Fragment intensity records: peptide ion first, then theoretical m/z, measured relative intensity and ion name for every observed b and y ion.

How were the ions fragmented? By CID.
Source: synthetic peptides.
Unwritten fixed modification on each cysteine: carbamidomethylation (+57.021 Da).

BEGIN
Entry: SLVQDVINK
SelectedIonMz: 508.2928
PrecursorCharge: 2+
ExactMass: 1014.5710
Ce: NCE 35
# m/e,Abundance,assignment
147.113,23,y1
201.123,400,b2
237.158,1,y4++
261.156,180,y2
300.192,267,b3
374.240,146,y3
408.235,947,y7++
428.250,94,b4
464.777,23,y8++
473.308,75,y4
543.277,46,b5
588.335,296,y5
642.346,146,b6
716.394,836,y6
755.430,141,b7
815.462,999,y7
869.473,81,b8
928.546,3,y8
END

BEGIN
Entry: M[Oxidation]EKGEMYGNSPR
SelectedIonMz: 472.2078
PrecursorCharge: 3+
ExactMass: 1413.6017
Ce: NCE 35
# m/e,Abundance,assignment
175.119,30,y1
180.106,4,y3++
203.094,7,b3++
237.127,26,y4++
265.638,56,y5++
272.172,105,y2
277.085,16,b2
296.126,31,b5++
347.169,507,y6++
359.204,195,y3
361.646,119,b6++
405.180,61,b3
412.690,67,y7++
443.178,640,b7++
471.688,1,b8++
473.247,3,y4
477.211,1,y8++
528.710,121,b9++
530.268,999,y5
569.769,61,y10++
572.226,76,b10++
591.244,108,b5
620.752,6,b11++
634.290,32,y11++
693.331,212,y6
722.285,358,b6
824.372,5,y7
885.348,53,b7
942.370,15,b8
953.415,1,y8
1010.436,1,y9
1056.412,1,b9
END

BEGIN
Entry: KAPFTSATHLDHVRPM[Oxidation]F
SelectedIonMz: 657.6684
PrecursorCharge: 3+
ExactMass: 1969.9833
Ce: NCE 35
# m/e,Abundance,assignment
200.139,16,b2
297.192,1,b3
313.122,2,y2
333.176,1,y5++
352.192,1,b7++
401.705,37,y6++
402.716,4,b8++
410.174,27,y3
444.261,3,b4
459.219,7,y7++
471.246,20,b9++
515.761,20,y8++
527.788,21,b10++
545.308,7,b5
566.276,53,y4
584.290,18,y9++
585.301,108,b11++
632.340,3,b6
634.814,20,y10++
665.344,22,y5
670.332,11,y11++
703.365,24,b13++
703.377,24,b7
713.848,56,y12++
764.372,197,y13++
781.415,33,b14++
802.403,70,y6
804.425,21,b8
829.942,6,b15++
837.906,108,y14++
886.433,999,y15++
903.459,10,b16++
917.430,48,y7
921.951,343,y16++
941.484,13,b9
1030.514,18,y8
1054.568,4,b10
1167.573,7,y9
1169.595,12,b11
1268.620,3,y10
1306.654,1,b12
1339.658,1,y11
1405.722,1,b13
1426.690,1,y12
1527.737,1,y13
1674.806,1,y14
END